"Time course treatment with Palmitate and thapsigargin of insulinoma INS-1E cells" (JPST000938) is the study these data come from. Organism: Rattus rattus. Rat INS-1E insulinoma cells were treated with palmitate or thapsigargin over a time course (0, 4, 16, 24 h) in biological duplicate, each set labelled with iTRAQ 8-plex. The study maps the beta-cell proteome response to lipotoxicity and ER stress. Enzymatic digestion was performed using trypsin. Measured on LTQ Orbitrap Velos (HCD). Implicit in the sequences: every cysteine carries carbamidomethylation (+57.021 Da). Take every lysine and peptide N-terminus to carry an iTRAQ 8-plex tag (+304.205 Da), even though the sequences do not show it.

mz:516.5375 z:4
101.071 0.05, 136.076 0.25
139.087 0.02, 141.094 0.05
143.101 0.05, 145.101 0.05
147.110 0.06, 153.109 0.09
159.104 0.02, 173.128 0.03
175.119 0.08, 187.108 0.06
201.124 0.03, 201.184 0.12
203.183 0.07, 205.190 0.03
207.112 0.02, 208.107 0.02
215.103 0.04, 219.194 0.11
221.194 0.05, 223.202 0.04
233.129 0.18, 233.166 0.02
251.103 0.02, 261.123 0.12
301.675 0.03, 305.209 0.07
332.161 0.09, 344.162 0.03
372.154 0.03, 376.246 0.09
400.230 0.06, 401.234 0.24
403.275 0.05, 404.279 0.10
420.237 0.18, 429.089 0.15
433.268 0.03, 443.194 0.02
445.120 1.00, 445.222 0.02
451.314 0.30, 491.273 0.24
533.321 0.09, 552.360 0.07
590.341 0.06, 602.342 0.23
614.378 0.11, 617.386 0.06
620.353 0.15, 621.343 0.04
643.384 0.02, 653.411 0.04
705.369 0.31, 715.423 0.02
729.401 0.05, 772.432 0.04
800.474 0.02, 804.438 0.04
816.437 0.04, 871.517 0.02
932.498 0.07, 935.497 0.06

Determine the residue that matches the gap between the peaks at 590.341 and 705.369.
The two peaks differ by 115.028; this matches aspartate (D), residue mass 115.027.

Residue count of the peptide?
Number of residues: 13.

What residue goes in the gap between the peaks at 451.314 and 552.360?
The step is 101.046; threonine (T) has residue mass 101.048 and matches it.

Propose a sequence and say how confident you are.
ADVDVQPYAFTTK
Probability correct: 0.99

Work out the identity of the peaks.
y1 at 451.314, y2 at 552.360, y3 at 653.411, y4 at 800.474, y5 at 871.517, b1 at 376.246, b2 at 491.273, b3 at 590.341, b4 at 705.369, b5 at 804.438, b6 at 932.498, y8-H2O^2+ at 621.343, int PYA at 332.161, immonium Q at 101.071, immonium Y at 136.076, tag ion at 305.209

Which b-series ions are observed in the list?
b1, b2, b3, b4, b5 and b6.